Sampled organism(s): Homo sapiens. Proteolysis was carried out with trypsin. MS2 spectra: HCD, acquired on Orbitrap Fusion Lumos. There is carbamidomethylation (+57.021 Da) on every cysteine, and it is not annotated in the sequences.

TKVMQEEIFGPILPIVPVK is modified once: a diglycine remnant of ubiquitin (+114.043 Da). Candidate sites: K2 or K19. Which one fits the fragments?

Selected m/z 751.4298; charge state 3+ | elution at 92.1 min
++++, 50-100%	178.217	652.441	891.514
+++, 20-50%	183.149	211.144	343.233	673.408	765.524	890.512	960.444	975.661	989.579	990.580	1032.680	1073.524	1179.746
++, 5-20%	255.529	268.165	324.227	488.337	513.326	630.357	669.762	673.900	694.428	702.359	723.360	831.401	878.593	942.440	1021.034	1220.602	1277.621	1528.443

The modification resides on K2; written in full, TK[GG]VMQEEIFGPILPIVPVK. The evidence from y3 at 343.233, y6 at 652.441 and b7 at 960.444 fits K2 and not K19.

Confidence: 0.99
Identified fragments:
ion	m/z
y3	343.233
y6	652.441
y7	765.524
y8	878.593
y9	975.661
y9^2	488.337
y10	1032.680
y11	1179.746
b5	702.359
b6	831.401
b7	960.444
b8	1073.524
b9	1220.602
b10	1277.621
b7-18	942.440
internal PI-28	183.149
internal PI	211.144
internal GPI	268.165
internal PIL	324.227